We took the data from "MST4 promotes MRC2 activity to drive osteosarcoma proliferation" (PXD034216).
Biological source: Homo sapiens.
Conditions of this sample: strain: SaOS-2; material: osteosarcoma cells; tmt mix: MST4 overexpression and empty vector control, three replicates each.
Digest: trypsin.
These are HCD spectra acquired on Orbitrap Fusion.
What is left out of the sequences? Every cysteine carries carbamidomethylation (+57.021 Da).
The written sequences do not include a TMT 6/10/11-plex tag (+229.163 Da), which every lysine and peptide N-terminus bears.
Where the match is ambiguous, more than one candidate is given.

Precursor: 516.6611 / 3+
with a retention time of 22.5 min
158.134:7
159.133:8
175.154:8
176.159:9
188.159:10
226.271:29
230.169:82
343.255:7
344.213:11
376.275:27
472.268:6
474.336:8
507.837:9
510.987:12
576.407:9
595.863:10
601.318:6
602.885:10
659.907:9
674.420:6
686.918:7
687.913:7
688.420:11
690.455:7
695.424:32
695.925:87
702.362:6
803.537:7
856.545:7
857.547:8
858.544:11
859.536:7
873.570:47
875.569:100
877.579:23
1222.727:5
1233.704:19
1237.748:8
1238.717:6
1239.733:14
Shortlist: {"NQETIKK": "90%"}
Modifications: only the fixed ones
Mass error: -2.4 ppm
Explained intensity: 24%
Taxon: Homo sapiens
Precursor neutral mass: 1546.961 Da
Order not shown by the fragments: I5-K6
Peak annotations: 230.169 is cleaved tag, 376.275 is y1, 510.987 is parent-17(3+), 344.213 is b1, 602.885 is y6(2+), 474.336 is y4(2+), 472.268 is b2, 601.318 is b3, 702.362 is b4